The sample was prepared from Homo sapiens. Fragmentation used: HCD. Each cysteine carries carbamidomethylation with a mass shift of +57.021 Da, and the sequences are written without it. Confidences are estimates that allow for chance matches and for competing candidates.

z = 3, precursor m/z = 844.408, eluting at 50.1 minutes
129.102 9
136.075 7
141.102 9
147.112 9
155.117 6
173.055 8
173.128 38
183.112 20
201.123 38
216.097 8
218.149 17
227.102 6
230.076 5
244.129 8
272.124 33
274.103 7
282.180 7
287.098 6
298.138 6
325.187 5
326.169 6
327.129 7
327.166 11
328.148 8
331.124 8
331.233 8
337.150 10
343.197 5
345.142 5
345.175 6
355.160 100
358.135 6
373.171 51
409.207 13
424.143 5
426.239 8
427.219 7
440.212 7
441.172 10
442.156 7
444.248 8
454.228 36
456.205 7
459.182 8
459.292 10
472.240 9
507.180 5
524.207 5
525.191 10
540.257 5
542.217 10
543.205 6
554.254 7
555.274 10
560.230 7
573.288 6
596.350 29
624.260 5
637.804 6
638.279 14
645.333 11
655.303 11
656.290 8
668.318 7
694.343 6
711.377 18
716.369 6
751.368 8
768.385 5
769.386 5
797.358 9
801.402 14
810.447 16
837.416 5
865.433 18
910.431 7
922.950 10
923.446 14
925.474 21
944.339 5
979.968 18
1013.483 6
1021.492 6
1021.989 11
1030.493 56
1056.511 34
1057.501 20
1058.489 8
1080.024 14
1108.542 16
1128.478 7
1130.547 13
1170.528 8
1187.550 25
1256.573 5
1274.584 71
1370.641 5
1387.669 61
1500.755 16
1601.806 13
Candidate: GDVTVTNDGATILSMMDVDHQIAK
Posterior probability: 99%
Modified residues: none; Calculated mass: 2530.2043 Da; Bond coverage: 21 of 23; Taxon: Homo sapiens; Precursor neutral mass: 2530.202 Da
What each peak is: 147.112 [y(1)] | 218.149 [y(2)] | 331.233 [y(3)] | 459.292 [y(4)] | 596.350 [y(5)] | 711.377 [y(6)] | 810.447 [y(7)] | 925.474 [y(8)] | 1056.511 [y(9)] | 1187.550 [y(10)] | 1274.584 [y(11)] | 1387.669 [y(12)] | 694.343 [y(12)^2+] | 1500.755 [y(13)] | 1601.806 [y(14)] | 801.402 [y(14)^2+] | 865.433 [y(16)^2+] | 922.950 [y(17)^2+] | 979.968 [y(18)^2+] | 1030.493 [y(19)^2+] | 1080.024 [y(20)^2+] | 1130.547 [y(21)^2+] | 173.055 [b(2)] | 272.124 [b(3)] | 373.171 [b(4)] | 472.240 [b(5)] | 573.288 [b(6)] | 129.102 [y(1)-H2O] | 201.123 [y(2)-NH3] | 1170.528 [y(10)-NH3] | 1256.573 [y(11)-H2O] | 1370.641 [y(12)-NH3] | 1021.492 [y(19)-H2O^2+] | 355.160 [b(4)-H2O] | 454.228 [b(5)-H2O] | 555.274 [b(6)-H2O] | 244.129 [a(3)] | 345.175 [a(4)] | 216.097 [internal TN] | 230.076 [internal ND] | 287.098 [internal NDG] | 331.124 [internal TND] | 343.197 [internal GATI] | 345.142 [internal DGAT] | 358.135 [internal NDGA] | 923.446 [y(17)^2+ M+1] | 1021.989 [y(19)-H2O^2+ M+1]